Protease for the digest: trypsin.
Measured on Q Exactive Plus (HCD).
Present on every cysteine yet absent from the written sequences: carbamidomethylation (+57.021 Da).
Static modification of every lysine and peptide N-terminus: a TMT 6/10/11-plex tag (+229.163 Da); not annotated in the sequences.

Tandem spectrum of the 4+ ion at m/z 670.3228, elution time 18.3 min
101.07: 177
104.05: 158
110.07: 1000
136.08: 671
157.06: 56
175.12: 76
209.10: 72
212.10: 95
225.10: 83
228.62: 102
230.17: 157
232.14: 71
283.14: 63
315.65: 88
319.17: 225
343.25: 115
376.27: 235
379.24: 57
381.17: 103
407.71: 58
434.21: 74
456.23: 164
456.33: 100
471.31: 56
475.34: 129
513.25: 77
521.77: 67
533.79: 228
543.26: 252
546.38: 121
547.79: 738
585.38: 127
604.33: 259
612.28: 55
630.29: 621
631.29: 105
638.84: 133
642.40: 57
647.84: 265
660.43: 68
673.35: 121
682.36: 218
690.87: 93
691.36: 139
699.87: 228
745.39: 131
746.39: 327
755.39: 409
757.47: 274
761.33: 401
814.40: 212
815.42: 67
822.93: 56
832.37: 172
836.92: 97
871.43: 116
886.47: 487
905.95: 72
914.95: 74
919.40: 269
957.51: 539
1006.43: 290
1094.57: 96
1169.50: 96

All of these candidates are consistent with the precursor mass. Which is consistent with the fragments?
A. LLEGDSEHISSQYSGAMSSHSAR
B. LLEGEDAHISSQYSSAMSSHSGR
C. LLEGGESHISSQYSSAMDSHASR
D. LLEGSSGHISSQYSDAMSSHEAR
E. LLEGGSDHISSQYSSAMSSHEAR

Option: B; peptide: LLEGEDAHISSQYSSAMSSHSGR.

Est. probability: 0.99
Explained peaks:
| m/z | ion |
|---|---|
| 101.07 | immonium Q |
| 104.05 | immonium M |
| 110.07 | immonium H |
| 136.08 | immonium Y |
| 175.12 | y1 |
| 209.10 | internal-AH |
| 225.10 | internal-SH |
| 228.62 | y4^2 |
| 230.17 | tag ion |
| 232.14 | y2 |
| 315.65 | y6^2 |
| 319.17 | y3 |
| 343.25 | b1 |
| 381.17 | y7^2 |
| 456.23 | y4 |
| 456.33 | b2 |
| 543.26 | y5 |
| 547.79 | b8^2 |
| 585.38 | b3 |
| 604.33 | b9^2 |
| 612.28 | y6-H2O |
| 630.29 | y6 |
| 638.84 | b10-H2O^2 |
| 642.40 | b4 |
| 647.84 | b10^2 |
| 682.36 | b11-H2O^2 |
| 691.36 | b11^2 |
| 746.39 | b12-H2O^2 |
| 755.39 | b12^2 |
| 761.33 | y7 |
| 832.37 | y8 |
| 836.92 | b13^2 |
| 871.43 | b14-H2O^2 |
| 886.47 | b6 |
| 914.95 | b15-H2O^2 |
| 919.40 | y9 |
| 957.51 | b7 |
| 1006.43 | y10 |
| 1094.57 | b8 |
| 1169.50 | y11 |